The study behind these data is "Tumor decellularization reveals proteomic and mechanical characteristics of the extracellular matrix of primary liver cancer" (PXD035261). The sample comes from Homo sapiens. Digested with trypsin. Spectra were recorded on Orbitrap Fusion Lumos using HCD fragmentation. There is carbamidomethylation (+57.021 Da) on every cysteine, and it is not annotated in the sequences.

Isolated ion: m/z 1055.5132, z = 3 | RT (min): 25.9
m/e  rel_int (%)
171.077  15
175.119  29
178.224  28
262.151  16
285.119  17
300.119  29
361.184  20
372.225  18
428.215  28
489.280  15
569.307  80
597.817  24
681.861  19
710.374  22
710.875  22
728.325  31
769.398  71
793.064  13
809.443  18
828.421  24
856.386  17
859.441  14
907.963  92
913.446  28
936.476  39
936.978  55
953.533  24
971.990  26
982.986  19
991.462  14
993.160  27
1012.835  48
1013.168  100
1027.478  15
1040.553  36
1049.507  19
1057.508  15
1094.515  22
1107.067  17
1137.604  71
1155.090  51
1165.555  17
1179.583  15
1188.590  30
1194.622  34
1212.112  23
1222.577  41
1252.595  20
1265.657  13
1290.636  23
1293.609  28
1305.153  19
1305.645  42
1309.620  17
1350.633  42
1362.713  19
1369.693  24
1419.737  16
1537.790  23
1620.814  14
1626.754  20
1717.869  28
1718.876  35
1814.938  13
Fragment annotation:
- y(34)^3 iso1, 1013.168
- y(20)^2, 907.963
- y(11)^2, 569.307
- y(11), 1137.604
- y(21)^2 iso1, 936.978
- y(26)^2, 1155.090
- y(34)^3, 1012.835
- b(16), 1350.633
- y(30)^2 iso1, 1305.645
- b(14), 1222.577
- y(21)^2, 936.476
- y(10), 1040.553
- y(19) iso1, 1718.876
- y(12), 1194.622
- y(1), 175.119
- int. P(ox)GE, 300.119
- y(19), 1717.869
- int. P(ox)GEK, 428.215
- b(15), 1293.609
- y(22)^2, 971.990
- y(12)^2, 597.817
- y(28)^2, 1212.112
- y(15)^2 iso1, 710.875
- y(15)^2, 710.374
- y(3), 361.184
- y(14), 1362.713
- y(14)^2, 681.861
- y(30)^2, 1305.153
- b(10), 856.386
- y(15), 1419.737
- y(4), 489.280
- int. P(ox)G, 171.077
- y(18), 1620.814
- y(19)^2, 859.441
- y(13), 1265.657
Proposed sequence: GAP(ox)GEKGEGGPP(ox)GVAGPPGGSGPAGPP(ox)GPQGVKGER [0.30]
Precursor neutral mass: 3163.518 Da